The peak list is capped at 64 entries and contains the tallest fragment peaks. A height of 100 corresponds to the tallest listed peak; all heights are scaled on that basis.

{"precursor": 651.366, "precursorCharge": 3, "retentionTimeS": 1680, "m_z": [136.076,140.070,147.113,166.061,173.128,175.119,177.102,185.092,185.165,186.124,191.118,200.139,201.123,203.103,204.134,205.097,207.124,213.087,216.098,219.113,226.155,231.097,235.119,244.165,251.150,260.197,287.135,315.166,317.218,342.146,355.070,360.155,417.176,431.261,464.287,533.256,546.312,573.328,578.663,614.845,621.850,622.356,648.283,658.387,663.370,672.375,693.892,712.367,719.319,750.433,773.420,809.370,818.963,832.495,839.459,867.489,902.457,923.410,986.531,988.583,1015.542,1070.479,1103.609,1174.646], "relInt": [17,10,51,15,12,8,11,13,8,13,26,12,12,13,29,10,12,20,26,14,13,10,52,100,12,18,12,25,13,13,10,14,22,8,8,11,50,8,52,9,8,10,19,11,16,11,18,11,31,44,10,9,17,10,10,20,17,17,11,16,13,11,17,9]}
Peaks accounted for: 147.113 is y1, 260.197 is y2, 693.892 is y12^2, 750.433 is y13^2, 818.963 is y14^2, 546.312 is y14^3, 867.489 is y15^2, 578.663 is y15^3, 219.113 is b2, 902.457 is y8-NH3, 1015.542 is y9-NH3, 622.356 is b11-H2O^2, 191.118 is a2
First choice: FAPHLTRPIVEQATMLK
Confidence in the match: 90%
Runners-up: none
Calculated monoisotopic mass: 1951.0713 Da | Intensity explained: 30% | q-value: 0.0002 | Taxon: Aliivibrio salmonicida | Residues whose order the peaks leave open: F1-A2, T6-M15
Probably mixed in: ETFGFADSSDPK (2+, m/z 650.79): 231.097 is b2, 244.165 is y2, 533.256 is y5, 648.283 is y6, 719.319 is y7, 923.410 is y9, 1070.479 is y10

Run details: The sample analysed here came from Aliivibrio salmonicida LFI1238. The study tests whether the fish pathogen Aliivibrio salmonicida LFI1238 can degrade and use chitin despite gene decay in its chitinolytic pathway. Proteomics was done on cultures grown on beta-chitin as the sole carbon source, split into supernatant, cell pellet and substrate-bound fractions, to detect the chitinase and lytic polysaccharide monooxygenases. Sample conditions: strain: LFI1238; medium: minimal medium with 1% beta-chitin as sole carbon source; time: mid-exponential phase. Digestion enzyme: trypsin. Acquisition details: instrument Q Exactive, fragmentation HCD.